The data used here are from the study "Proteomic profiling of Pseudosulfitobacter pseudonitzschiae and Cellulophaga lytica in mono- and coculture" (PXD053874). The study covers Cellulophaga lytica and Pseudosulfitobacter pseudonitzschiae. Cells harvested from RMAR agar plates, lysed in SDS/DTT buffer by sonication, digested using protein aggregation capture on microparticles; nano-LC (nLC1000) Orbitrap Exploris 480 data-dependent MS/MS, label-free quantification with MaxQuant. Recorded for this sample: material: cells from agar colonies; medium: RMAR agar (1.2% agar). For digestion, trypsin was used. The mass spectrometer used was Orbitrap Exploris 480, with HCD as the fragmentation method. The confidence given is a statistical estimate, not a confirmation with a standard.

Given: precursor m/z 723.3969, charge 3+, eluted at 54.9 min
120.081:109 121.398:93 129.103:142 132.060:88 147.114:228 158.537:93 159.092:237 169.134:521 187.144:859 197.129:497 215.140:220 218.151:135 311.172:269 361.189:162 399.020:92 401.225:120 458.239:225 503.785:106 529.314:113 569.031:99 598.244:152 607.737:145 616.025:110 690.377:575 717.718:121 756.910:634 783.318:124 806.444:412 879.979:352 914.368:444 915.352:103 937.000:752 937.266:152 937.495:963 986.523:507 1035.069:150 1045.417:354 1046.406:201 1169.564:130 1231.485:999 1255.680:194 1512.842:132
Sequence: VPVNFVGSISYFLREELAK [0.99]
Mods: none; Elemental formula: C102H158N24O28; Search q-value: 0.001; From protein: N-acetylglucosamine kinase (Celly_2599, F0R9S1); Location: 237-255; Species: Cellulophaga lytica; Order not shown by the fragments: G7-I9, S10-L17
Annotated peaks:
120.081 109 imm. F
121.398 93 ?
129.103 142 y1-H2O
132.060 88 ?
147.114 228 y1
158.537 93 ?
159.092 237 ?
169.134 521 a2
187.144 859 ?
197.129 497 b2
215.140 220 ?
218.151 135 y2
311.172 269 PVN internal
361.189 162 VNF internal
399.020 92 ?
401.225 120 ?
458.239 225 PVNF internal
503.785 106 ?
529.314 113 ?
569.031 99 ?
598.244 152 ?
607.737 145 ?
616.025 110 ?
690.377 575 y18+++
717.718 121 precursor-NH3+++
756.910 634 y13++
783.318 124 ?
806.444 412 y14++
879.979 352 y15++
914.368 444 ?
915.352 103 ?
937.000 752 y16++
937.266 152 ?
937.495 963 y16++ iso1
986.523 507 ?
1035.069 150 y18++
1045.417 354 ?
1046.406 201 ?
1169.564 130 ?
1231.485 999 ?
1255.680 194 y10
1512.842 132 ?